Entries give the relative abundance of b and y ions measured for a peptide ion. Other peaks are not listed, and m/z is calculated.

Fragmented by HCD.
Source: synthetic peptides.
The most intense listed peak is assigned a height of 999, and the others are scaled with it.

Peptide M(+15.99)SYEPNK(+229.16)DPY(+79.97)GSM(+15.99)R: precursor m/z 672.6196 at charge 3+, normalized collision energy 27
(175.1190 20) (y1)
(235.0747 160) (b2)
(398.1380 150) (b3)
(403.6488 180) (y6++)
(466.2079 20) (y4)
(527.1806 190) (b4)
(548.2708 30) (b7++)
(605.7842 130) (b8++)
(639.7912 30) (y8++)
(696.8127 30) (y9++)
(709.2375 20) (y5)
(745.3391 999) (y10++)
(806.2903 240) (y6)
(809.8604 110) (y11++)
(891.3920 200) (y12++)
(921.3172 50) (y7)
(934.9080 60) (y13++)
(1210.5612 40) (b8)

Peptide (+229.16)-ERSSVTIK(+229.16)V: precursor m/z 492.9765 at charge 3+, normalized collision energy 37
(118.0863 40) (y1)
(258.1606 240) (b2++)
(301.6766 110) (b3++)
(345.1926 160) (b4++)
(359.2128 90) (b1)
(394.7268 70) (b5++)
(445.2507 240) (b6++)
(475.3441 999) (y2)
(501.7927 150) (b7++)
(559.8584 70) (y8++)
(588.4282 370) (y3)
(602.3459 190) (b3)
(689.4759 430) (y4)
(875.5764 50) (y6)
(889.4941 90) (b6)
(962.6083 70) (y7)
(1002.5781 90) (b7)

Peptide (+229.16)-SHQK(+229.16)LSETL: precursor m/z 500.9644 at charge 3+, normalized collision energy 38
(132.1019 550) (y1)
(227.6342 102) (b2++)
(233.1496 489) (y2)
(291.6635 510) (b3++)
(317.2022 143) (b1)
(454.2611 611) (b2)
(470.2924 999) (b4++)
(526.8345 428) (b5++)
(570.3505 326) (b6++)
(582.3197 61) (b3)
(634.8718 611) (b7++)
(685.3956 82) (b8++)
(919.5662 41) (y6)

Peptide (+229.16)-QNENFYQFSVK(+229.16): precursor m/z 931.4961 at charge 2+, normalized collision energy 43
(358.2288 879) (b1)
(376.2757 999) (y1)
(472.2717 500) (b2)
(475.3441 280) (y2)
(562.3762 340) (y3)
(574.3211 50) (y7++)
(601.3143 559) (b3)
(709.4446 260) (y4)
(715.3572 899) (b4)
(837.5032 110) (y5)
(862.4257 440) (b5)
(1000.5665 60) (y6)
(1025.4890 200) (b6)
(1153.5476 130) (b7)
(1387.6479 30) (b9)

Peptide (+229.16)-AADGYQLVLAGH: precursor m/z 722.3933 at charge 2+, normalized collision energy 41
(156.0768 999) (y1)
(213.0982 639) (y2)
(284.1353 250) (y3)
(301.2073 130) (b1)
(372.2444 90) (b2)
(397.2194 100) (y4)
(487.2714 380) (b3)
(496.2878 20) (y5)
(544.2928 519) (b4)
(707.3562 410) (b5)
(835.4147 779) (b6)
(948.4988 320) (b7)
(1047.5673 110) (b8)
(1160.6512 30) (b9)

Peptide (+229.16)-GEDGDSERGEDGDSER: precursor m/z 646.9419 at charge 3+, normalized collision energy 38
(175.1190 509) (y1)
(287.1917 40) (b1)
(391.1936 819) (y3)
(416.2343 100) (b2)
(506.2205 50) (y4)
(510.7207 140) (y9++)
(531.2612 390) (b3)
(538.2463 110) (b8++)
(563.2420 480) (y5)
(588.2827 60) (b4)
(618.7580 999) (y11++)
(631.2783 60) (b10++)
(678.2689 140) (y6)
(688.7918 609) (b11++)
(703.3096 679) (b5)
(704.7822 450) (y13++)
(717.3026 50) (b12++)
(774.8160 789) (b13++)
(790.3416 100) (b6)
(818.3320 120) (b14++)
(864.3330 270) (y8)
(882.8533 270) (b15++)
(919.3842 110) (b7)

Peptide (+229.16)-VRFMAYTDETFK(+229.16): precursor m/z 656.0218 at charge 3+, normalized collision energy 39
(243.1735 110) (b2++)
(262.1757 20) (y2++)
(316.7077 50) (b3++)
(329.2386 70) (b1)
(376.2757 779) (y1)
(382.2280 100) (b4++)
(417.7465 150) (b5++)
(499.2782 140) (b6++)
(523.3442 599) (y2)
(549.8020 90) (b7++)
(607.3155 999) (b8++)
(624.3918 430) (y3)
(632.4081 20) (b3)
(671.8368 230) (b9++)
(722.3606 90) (b10++)
(753.4344 290) (y4)
(763.4486 50) (b4)
(834.4857 110) (b5)
(868.4614 180) (y5)
(997.5491 40) (b6)
(1132.5724 30) (y7)
(1213.6237 120) (b8)
(1342.6663 30) (b9)

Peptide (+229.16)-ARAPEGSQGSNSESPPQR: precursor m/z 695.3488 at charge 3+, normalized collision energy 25
(377.7241 666) (b5++)
(497.2831 666) (y4)
(584.3151 666) (y5)
(642.8283 333) (b11++)
(750.8657 999) (b13++)
(794.3817 999) (b14++)

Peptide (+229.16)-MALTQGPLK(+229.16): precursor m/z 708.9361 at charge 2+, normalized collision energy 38
(361.2107 789) (b1)
(376.2757 779) (y1)
(432.2478 979) (b2)
(489.3598 30) (y2)
(545.3318 749) (b3)
(586.4125 509) (y3)
(643.4340 999) (y4)
(646.3796 410) (b4)
(771.4926 260) (y5)
(774.4381 350) (b5)
(831.4596 330) (b6)
(872.5403 450) (y6)
(928.5123 20) (b7)
(985.6243 180) (y7)
(1041.5964 80) (b8)
(1056.6615 210) (y8)